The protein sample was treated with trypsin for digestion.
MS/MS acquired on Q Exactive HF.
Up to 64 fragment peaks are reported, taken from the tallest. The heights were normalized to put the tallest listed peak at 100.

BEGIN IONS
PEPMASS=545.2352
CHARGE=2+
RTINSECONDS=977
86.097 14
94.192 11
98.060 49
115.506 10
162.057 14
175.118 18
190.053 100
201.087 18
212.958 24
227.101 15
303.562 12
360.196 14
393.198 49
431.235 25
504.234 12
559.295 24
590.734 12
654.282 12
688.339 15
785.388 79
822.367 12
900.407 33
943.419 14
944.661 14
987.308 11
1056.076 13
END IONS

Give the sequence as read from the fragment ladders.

With m/z 545.2352 and charge 2+, the precursor has a neutral mass of 1088.456 Da.

With water plus a proton (19.018) as the starting point, the y ladder from the C-terminus reads:
y1 175.118: +156.100 = R
y3 360.196: +185.078 = a gap that may be A + N, or G + Q (this step gives no order)
y4 431.235: +71.039 = A
y5 559.295: +128.060 = Q
y6 688.339: +129.044 = E
y7 785.388: +97.049 = P
y8 900.407: +115.019 = D
MH+ exceeds the last y ion by 189.06, corresponding to M(+15.99) with the terminal +42.01

These singly charged ions give only part of the sequence: [Acetyl]-M[Oxidation]DPEQA<185.078>R.

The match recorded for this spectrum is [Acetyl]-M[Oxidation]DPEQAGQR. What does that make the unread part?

GQ weighs 185.080, for the gap of 185.078.
Total: 1088.456 Da calculated, 1088.456 Da from the precursor.

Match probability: 99%
Peak annotations: 190.053 b_1 | 785.388 y_7 | 393.198 y_7++ | 900.407 y_8 | 431.235 y_4 | 559.295 y_5 | 175.118 y_1 | 688.339 y_6 | 227.101 int. PE | 162.057 a_1 | 360.196 y_3